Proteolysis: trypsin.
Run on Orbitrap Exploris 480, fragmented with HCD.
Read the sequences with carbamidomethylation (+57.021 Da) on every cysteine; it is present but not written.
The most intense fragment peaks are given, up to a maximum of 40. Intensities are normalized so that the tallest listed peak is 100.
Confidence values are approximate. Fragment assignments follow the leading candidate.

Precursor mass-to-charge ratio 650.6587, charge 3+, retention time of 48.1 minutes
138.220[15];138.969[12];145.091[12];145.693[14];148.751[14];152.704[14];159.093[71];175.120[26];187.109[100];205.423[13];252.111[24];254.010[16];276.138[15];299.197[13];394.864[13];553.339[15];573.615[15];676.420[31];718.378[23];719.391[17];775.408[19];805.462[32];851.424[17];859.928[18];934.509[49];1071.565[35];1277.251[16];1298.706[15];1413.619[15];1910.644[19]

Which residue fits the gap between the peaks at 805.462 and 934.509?
The gap amounts to 129.047; the matching residue is glutamate (E) at residue mass 129.043.

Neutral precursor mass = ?
1948.954 Da, calculated as (m/z − 1.00728) × 3.

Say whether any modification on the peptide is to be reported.
Negative.

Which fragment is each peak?
175.12 is y1+ +R | 676.42 is y5+ | 805.46 is y6+ +E | 934.51 is y7+ +E | 1071.57 is y8+ +H | 1298.71 is y10+ +NL | 718.38 is y11++ +H | 775.41 is y12++ +N | 859.93 is y13-NH3++ | 187.11 is a2+ | 252.11 is internal-NH | 276.14 is internal-FQ | 159.09 is imm W

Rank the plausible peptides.
DVWNHNLHEEFQIIR, secure, 99%

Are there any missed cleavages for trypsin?
No.

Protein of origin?
poly(A)-specific ribonuclease (LOC113508331, A0A7E5X3Y1), residues 22 to 36.